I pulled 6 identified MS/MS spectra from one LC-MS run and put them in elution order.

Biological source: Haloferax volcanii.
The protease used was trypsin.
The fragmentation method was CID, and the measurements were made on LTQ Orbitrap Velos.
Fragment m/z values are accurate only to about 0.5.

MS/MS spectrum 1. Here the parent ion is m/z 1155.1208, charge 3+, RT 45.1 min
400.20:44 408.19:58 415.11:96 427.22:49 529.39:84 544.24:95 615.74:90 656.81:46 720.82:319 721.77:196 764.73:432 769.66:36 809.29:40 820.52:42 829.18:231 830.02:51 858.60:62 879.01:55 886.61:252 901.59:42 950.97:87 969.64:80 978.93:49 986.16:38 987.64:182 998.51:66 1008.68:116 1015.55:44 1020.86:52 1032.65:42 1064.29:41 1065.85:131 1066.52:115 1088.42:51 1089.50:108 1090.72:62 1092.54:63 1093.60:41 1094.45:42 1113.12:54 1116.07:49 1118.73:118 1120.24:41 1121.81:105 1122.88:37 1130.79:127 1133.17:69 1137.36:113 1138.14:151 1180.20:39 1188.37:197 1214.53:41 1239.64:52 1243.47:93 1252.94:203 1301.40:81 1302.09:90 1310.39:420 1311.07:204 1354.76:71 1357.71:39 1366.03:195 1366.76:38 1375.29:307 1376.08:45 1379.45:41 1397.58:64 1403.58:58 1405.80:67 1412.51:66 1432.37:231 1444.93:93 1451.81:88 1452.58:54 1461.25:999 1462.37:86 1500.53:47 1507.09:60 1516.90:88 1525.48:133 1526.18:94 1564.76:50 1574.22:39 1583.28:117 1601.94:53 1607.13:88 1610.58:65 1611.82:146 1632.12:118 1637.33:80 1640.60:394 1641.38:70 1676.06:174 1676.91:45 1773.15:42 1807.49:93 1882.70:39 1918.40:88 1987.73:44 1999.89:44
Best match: LADDEGDEDEDEDDEDESPLNEEAEEERPK
Confidence: firm
Precursor error: +1.6 ppm; Explained intensity: 46%; Taxon: Haloferax volcanii; Observed mass: 3462.341 Da
Identified fragments: {"764.73": "y13^2", "1310.39": "y22^2", "1640.60": "y28^2", "720.82": "y12^2", "886.61": "y15^2", "1432.37": "y24^2", "829.18": "y14^2", "1252.94": "y21^2", "1188.37": "y20^2", "1366.03": "y23-NH3^2 or y23-H2O^2", "987.64": "y8", "1676.06": "y29^2", "1525.48": "y26^2", "1065.85": "y18^2", "1130.79": "y19^2", "1008.68": "y17^2", "1089.50": "b10", "1121.81": "y19-H2O^2 or y19-NH3^2", "415.11": "b4", "544.24": "b5", "1807.49": "b16", "1243.47": "y21-H2O^2", "615.74": "y10^2", "1451.81": "y25-H2O^2", "950.97": "y16^2", "529.39": "y4", "1610.58": "b28^2", "858.60": "y7", "1403.58": "b25^2", "400.20": "y3"}

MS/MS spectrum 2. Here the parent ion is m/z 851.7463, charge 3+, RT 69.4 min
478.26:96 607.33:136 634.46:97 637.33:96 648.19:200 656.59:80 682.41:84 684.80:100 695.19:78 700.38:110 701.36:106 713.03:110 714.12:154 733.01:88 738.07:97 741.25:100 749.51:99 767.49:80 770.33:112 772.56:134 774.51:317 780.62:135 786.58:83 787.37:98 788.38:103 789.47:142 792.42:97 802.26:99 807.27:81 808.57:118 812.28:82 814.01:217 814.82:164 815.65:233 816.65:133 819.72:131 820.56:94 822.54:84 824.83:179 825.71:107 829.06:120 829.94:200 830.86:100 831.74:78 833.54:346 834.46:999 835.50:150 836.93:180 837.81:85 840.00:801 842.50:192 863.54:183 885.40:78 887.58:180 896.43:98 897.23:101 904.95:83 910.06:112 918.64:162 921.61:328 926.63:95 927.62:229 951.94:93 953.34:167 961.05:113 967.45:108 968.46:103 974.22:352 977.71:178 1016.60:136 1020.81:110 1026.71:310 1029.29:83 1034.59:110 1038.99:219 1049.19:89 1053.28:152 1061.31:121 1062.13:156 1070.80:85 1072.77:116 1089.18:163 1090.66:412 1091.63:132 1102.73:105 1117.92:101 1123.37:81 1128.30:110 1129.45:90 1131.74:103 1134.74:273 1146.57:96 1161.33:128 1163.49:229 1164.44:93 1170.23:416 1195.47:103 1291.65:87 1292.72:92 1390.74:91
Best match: EGDIGEVYNIGSGVELSNLETTEK
Confidence: good
Precursor error: +1.6 ppm; Explained intensity: 24%; Taxon: Haloferax volcanii; Observed mass: 2552.217 Da
Identified fragments: {"834.46": "y7", "1090.66": "b10", "974.22": "b19^2", "921.61": "y8", "927.62": "y17^2", "863.54": "b8", "1089.18": "b21^2", "835.50": "y7+i", "607.33": "y5", "1091.63": "b10+i", "700.38": "b7", "1034.59": "y9", "478.26": "y4", "1390.74": "b14", "1291.65": "b13", "682.41": "b7-H2O", "695.19": "y13-H2O^2"}

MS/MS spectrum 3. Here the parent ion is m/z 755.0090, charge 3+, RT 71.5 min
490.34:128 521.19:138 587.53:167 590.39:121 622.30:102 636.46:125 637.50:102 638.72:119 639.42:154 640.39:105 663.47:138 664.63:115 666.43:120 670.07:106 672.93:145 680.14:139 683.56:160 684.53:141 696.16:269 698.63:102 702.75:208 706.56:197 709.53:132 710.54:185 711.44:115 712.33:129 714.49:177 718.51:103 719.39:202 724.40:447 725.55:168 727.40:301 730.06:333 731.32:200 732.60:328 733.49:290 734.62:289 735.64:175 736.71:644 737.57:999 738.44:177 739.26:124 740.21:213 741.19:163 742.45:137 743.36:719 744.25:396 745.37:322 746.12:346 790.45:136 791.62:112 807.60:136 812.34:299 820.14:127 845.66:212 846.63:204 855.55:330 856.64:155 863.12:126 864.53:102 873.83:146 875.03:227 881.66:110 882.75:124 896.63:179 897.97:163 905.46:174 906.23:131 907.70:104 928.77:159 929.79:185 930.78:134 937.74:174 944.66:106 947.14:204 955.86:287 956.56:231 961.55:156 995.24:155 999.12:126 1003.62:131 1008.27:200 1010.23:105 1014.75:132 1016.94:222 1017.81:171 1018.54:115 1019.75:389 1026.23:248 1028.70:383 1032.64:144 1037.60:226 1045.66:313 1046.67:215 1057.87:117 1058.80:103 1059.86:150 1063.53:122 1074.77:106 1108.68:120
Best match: VIWTSDSGSSSSTLQSWTYNG
Confidence: good
Precursor error: -1.1 ppm; Explained intensity: 7%; Observed mass: 2262.005 Da
Identified fragments: {"1028.70": "b19-H2O^2", "855.55": "y7", "727.40": "y6", "1037.60": "b19^2", "856.64": "y7+i"}

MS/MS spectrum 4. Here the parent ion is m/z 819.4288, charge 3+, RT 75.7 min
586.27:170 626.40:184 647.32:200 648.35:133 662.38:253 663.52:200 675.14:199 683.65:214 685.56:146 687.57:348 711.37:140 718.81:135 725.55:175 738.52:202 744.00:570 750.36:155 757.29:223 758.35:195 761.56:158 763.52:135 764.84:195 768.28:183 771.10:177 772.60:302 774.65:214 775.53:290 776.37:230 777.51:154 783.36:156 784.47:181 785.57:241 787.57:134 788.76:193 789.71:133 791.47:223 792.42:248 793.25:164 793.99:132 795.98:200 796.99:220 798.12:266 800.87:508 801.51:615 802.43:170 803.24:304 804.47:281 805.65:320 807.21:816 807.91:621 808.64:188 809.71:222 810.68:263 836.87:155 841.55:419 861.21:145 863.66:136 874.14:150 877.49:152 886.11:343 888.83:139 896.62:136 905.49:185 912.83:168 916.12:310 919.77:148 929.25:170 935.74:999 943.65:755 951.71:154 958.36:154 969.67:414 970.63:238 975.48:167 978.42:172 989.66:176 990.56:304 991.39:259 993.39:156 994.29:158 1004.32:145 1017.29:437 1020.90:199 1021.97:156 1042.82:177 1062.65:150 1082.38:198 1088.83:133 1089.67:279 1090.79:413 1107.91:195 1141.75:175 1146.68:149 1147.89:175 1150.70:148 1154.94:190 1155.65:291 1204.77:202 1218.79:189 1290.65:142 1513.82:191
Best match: AVDGALVVVDAVEGAM(ox)PQTETVLR
Confidence: good
Precursor error: +0.7 ppm; Explained intensity: 10%; Taxon: Haloferax volcanii; Observed mass: 2455.265 Da
Identified fragments: {"943.65": "y8", "1090.79": "y9", "916.12": "y17^2", "1513.82": "b16", "1218.79": "y11", "626.40": "b7", "1141.75": "b23^2", "725.55": "b8"}

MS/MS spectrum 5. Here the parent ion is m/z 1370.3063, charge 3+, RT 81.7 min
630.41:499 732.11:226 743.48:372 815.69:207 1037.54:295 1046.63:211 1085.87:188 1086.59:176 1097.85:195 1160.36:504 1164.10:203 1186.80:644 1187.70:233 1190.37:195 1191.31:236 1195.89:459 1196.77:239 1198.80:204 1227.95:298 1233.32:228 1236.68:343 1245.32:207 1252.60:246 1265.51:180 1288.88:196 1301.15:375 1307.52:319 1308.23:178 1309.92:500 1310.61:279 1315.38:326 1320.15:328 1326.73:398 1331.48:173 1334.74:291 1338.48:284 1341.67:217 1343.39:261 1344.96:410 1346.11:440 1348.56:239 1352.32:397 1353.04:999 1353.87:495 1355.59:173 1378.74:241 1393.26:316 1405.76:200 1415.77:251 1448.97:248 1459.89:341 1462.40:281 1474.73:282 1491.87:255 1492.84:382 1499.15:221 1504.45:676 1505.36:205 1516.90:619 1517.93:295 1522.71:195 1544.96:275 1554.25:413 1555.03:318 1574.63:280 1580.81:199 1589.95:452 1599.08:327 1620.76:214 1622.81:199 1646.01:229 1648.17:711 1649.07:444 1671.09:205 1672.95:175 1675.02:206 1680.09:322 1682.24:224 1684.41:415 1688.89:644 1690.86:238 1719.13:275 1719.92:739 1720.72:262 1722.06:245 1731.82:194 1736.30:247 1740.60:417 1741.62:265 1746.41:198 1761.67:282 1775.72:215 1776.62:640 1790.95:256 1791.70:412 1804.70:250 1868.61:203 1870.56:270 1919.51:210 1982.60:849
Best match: EM(ox)DIDNPTAEM(ox)IVEVAETQEDEAGDGTTTAVAIAGELLK
Confidence: good
Precursor error: +2.3 ppm; Explained intensity: 33%; Taxon: Haloferax volcanii; Observed mass: 4107.897 Da
Identified fragments: {"1719.92": "b15", "1648.17": "b31^2", "1186.80": "y12", "1516.90": "y16", "1160.36": "y23^2", "1309.92": "y26^2", "630.41": "y6", "1195.89": "y24^2", "1740.60": "b33^2", "1554.25": "y30^2 or b29-H2O^2", "1344.96": "y14", "743.48": "y7", "1459.89": "y15", "1599.08": "b30^2", "1517.93": "y16+i", "1474.73": "b13-NH3", "1462.40": "b27^2", "1544.96": "y30-H2O^2", "1720.72": "b15+i", "1790.95": "b16", "1415.77": "y28^2", "1804.70": "b35^2", "1252.60": "b22-H2O^2", "1187.70": "y12+i", "1620.76": "b14", "1245.32": "y25^2", "1675.02": "b32-H2O^2", "1085.87": "y11"}

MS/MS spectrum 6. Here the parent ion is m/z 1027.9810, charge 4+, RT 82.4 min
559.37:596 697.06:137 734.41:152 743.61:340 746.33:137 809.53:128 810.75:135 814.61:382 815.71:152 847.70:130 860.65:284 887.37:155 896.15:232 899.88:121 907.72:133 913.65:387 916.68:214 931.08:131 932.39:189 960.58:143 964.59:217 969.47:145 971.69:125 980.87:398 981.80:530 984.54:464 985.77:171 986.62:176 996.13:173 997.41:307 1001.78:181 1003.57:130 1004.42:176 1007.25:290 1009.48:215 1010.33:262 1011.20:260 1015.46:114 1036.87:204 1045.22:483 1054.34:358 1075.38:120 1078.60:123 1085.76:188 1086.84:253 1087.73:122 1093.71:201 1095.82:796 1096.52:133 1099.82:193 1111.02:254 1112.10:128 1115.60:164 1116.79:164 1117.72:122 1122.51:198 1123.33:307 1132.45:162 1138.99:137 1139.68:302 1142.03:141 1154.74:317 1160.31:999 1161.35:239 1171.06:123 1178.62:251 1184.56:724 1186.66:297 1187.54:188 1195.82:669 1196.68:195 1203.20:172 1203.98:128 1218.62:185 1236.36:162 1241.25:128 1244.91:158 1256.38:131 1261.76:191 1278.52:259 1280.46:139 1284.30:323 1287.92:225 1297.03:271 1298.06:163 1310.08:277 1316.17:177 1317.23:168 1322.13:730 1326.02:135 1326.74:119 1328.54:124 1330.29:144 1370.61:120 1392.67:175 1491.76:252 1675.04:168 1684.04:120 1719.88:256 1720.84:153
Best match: EM(ox)DIDNPTAEM(ox)IVEVAETQEDEAGDGTTTAVAIAGELLK
Confidence: firm
Precursor error: +1.8 ppm; Explained intensity: 39%; Taxon: Haloferax volcanii; Observed mass: 4107.895 Da
Identified fragments: {"1160.31": "y23^2", "1095.82": "y22^2", "1195.82": "y24^2", "559.37": "y5", "1045.22": "y21^2", "984.54": "y10", "980.87": "y20^2", "913.65": "y9", "814.61": "y8", "743.61": "y7", "1139.68": "b20^2", "1186.66": "y12", "1297.03": "b23^2", "1719.88": "b15", "1491.76": "b13", "1287.92": "y13", "916.68": "y19^2", "1261.76": "b22^2", "932.39": "b8", "1085.76": "y11", "1187.54": "y12+i", "1392.67": "b12", "1132.45": "b10", "1720.84": "b15+i", "815.71": "y8+i", "734.41": "b6", "1003.57": "b9", "1684.04": "b32^2"}